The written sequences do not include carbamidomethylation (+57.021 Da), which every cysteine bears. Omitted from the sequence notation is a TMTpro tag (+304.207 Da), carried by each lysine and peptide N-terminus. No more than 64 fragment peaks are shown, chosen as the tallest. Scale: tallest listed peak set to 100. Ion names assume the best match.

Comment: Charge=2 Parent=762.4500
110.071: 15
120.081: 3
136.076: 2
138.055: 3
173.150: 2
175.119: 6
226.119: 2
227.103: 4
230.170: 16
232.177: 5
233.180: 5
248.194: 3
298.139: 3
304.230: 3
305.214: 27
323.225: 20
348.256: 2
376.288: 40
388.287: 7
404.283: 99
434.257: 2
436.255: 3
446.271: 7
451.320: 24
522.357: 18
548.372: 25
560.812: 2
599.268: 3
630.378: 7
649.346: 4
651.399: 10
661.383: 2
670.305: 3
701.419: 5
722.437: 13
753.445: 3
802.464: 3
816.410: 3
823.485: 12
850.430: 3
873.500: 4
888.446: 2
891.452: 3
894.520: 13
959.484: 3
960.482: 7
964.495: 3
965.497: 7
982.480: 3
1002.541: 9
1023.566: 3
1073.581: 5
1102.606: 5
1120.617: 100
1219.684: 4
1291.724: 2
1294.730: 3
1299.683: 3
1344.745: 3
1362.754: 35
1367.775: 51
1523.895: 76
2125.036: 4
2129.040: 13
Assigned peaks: int PQ[Deamidated] (227.103), int PQ[Deamidated]A (298.139), intact tag (305.214), a1 (376.288), b1 (404.283), y1 (451.320), y2 (522.357), y8++ (560.812), int PQ[Deamidated]ATAE (599.268), b3 (630.378), y3 (651.399), b4 (701.419), y4 (722.437), prec-H2O++ (753.445), b5 (802.464), y5 (823.485), b6 (873.500), y6 (894.520), b7 (1002.541), y7 (1023.566), b8 (1073.581), y8-H2O (1102.606), y8 (1120.617), prec (1523.895)
Likeliest peptide: VPQ[Deamidated]ATAEAK
How sure: high
PTMs: deamidation on Q3; Theoretical neutral mass: 1522.8852 Da; Error: +0.2 ppm; Matched intensity: 63%; Bonds covered: 8 of 8; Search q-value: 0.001; Protein: Cell cycle exit and neuronal differentiation protein 1 (Cend1, Q5FVI4); Residues: 17-25; Organism: Rattus norvegicus; Neutral mass: 1522.885 Da; Residues the ladder does not order: none

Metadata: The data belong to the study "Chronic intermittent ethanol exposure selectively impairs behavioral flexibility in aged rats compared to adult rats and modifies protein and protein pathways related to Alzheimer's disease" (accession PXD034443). Sample organism: Rattus norvegicus. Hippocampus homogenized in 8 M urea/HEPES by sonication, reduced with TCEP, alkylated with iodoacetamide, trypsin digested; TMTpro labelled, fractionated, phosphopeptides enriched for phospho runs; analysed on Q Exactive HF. Sample conditions: material: hippocampus; time: young adult (8 weeks old at start); tmt mix: ethanol gavage and water gavage rats; fraction: 21. Digestion of the proteins employed trypsin. The experiment used Q Exactive HF as its mass spectrometer.